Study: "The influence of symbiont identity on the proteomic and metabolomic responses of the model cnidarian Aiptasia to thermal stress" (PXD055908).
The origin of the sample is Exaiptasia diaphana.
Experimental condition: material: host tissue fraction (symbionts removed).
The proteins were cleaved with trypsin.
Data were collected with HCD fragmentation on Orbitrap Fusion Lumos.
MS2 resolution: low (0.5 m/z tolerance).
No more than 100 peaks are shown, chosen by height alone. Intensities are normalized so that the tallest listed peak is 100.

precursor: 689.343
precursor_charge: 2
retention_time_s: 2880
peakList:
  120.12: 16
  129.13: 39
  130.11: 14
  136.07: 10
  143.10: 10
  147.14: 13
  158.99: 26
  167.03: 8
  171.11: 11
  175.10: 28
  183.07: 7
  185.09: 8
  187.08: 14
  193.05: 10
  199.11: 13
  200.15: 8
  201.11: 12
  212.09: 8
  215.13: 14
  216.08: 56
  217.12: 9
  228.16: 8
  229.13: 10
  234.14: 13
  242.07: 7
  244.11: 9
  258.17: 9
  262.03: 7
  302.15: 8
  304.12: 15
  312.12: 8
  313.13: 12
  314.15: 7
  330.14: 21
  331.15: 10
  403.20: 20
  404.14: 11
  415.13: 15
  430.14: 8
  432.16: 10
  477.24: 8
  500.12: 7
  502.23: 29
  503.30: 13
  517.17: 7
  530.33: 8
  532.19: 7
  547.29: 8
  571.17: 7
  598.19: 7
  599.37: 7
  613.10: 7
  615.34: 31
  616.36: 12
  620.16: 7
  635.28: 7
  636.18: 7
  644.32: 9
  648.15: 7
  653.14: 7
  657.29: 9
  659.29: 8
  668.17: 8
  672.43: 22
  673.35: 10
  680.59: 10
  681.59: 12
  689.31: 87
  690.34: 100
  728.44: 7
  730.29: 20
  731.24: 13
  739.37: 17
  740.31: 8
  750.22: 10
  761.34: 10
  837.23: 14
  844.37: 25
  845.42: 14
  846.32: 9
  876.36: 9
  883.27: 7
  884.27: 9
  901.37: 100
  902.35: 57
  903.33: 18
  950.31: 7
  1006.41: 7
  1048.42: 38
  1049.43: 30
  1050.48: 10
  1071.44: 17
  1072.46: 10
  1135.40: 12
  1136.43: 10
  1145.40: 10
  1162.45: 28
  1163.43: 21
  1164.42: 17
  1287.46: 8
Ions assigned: 175.10 = y1, 304.12 = y2, 403.20 = y3, 502.23 = y4, 615.34 = y5, 730.29 = y6, 844.37 = y7, 901.37 = y8, 1048.42 = y9, 1162.45 = y10, 216.08 = b2, 330.14 = b3, 477.24 = b4, 648.15 = b6, 876.36 = b8, 199.11 = b2-17, 312.12 = b3-18, 313.13 = b3-17, 517.17 = b5-17, 302.15 = a3, 620.16 = a6, 120.12 = imm. F, 616.36 = y5+i, 845.42 = y7+i, 902.35 = y8+i, 1049.43 = y9+i, 1163.43 = y10+i
Putative IDs:
1. TNNFGNDIVVER	firm
PTMs: none
Monoisotopic mass: 1376.6684 Da
Protein match: Large ribosomal subunit protein eL22 (A0A913Y2Q4)
Residues: 50-61
Taxon: Exaiptasia diaphana
Residues the ladder does not order: T1-N2